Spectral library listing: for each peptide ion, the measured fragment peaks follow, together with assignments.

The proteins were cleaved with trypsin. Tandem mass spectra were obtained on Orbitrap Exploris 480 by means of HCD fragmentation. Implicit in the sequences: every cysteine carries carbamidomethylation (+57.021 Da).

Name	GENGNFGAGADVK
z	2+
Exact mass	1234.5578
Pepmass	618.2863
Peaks
120.081  18 <imm. F>
124.039  9
127.050  7
129.102  48 <y1-H2O>
130.086  23 <y1-NH3>
141.066  42
144.077  8 <internal NG-CO>
147.113  56 <y1>
159.077  71 <a2>
172.072  27 <internal NG>
187.072  63 <b2>
201.123  12
226.082  9 <internal EN-H2O>
234.146  16
239.066  17
244.093  19 <internal EN>
246.181  84 <y2>
269.088  10
283.104  10 <b3-H2O>
286.115  17 <internal NGN>
296.197  19
301.114  13 <b3>
305.183  15
315.128  9 <internal AGAD>
335.097  7
354.144  9
358.136  13 <b4>
361.208  26 <y3>
372.150  19
385.246  7
392.120  31
404.205  7
410.131  32
418.266  14
420.117  10
427.157  9
428.154  7
432.247  13 <y4>
437.142  8
438.125  25
443.226  9
455.152  14 <b5-NH3>
456.150  10
471.218  11
489.267  59 <y5>
490.276  8
519.220  18
554.306  12
557.199  7
560.304  40 <y6>
584.210  8
585.194  10
600.386  8
601.255  7
602.220  9 <b6-NH3>
764.394  100 <y8>
807.327  9
861.408  8 <y9-NH3>
878.436  26 <y9>
918.430  7 <y10-NH3>
935.457  50 <y10>
945.446  9
1032.474  13 <y11-NH3>
1049.501  26 <y11>
$$$$
Chance of being right: 99%

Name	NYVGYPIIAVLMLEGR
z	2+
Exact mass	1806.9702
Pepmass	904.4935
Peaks
120.081  9
129.102  8
134.638  4
136.076  25 <imm. Y>
141.102  9
159.093  5
175.118  6 <y1>
183.150  8 <internal PI-CO>
211.143  8 <internal PI>
212.104  5
228.990  10
232.141  6 <y2>
233.093  5
250.119  50 <a2>
272.175  8
278.113  35 <b2>
284.126  4
300.170  7
320.161  4 <internal YVG>
324.228  4 <internal PII>
335.133  4
359.172  5 <b3-H2O>
360.158  4 <b3-NH3>
368.161  5
369.216  4
371.208  4
377.182  21 <b3>
396.155  8
397.210  5
417.178  4 <b4-NH3>
434.202  12 <b4>
495.227  5
552.242  6
569.269  3
605.306  3 <y5>
620.283  3
624.335  3
689.360  4
703.424  5
718.390  7 <y6>
758.928  4
816.512  4
817.457  6 <y7>
888.500  14 <y8>
1001.577  13 <y9>
1007.082  3
1007.578  5
1016.634  6
1114.666  5 <y10>
1179.698  7
1180.671  4
1194.632  5
1211.718  100 <y11>
1213.707  17
1325.764  3
1374.781  7 <y12>
1375.760  6
1389.822  17
1431.804  36 <y13>
1503.879  5
1504.875  6
1530.877  10 <y14>
1531.876  10 <y14 M+1>
1616.954  3
$$$$
Chance of being right: 99%